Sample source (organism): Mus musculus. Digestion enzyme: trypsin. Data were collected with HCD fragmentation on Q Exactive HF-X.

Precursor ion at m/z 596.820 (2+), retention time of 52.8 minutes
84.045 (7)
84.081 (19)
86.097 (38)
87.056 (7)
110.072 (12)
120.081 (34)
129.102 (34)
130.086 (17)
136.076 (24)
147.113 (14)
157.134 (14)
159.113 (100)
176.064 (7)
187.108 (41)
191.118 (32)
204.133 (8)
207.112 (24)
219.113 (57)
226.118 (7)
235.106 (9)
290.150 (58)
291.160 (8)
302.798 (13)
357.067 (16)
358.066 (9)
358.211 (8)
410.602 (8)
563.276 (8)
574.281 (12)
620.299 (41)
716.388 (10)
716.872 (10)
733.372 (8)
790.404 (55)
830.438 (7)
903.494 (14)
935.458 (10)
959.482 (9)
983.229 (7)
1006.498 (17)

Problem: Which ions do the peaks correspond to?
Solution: b3 = 290.150, b2 = 219.113, y10 = 790.404, y2-NH3 = 187.108, y8 = 620.299, Imm-L/I = 86.097, Imm-F = 120.081, y1-H2O = 129.102, a2 = 191.118, Imm-K-NH3 = 84.081, y1-NH3 = 130.086, y1 = 147.113, y11 = 903.494, y7 = 563.276, y2 = 204.133

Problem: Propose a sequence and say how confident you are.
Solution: AFAIGLGGGSASGK [confident]

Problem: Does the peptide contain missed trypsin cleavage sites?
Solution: No, none.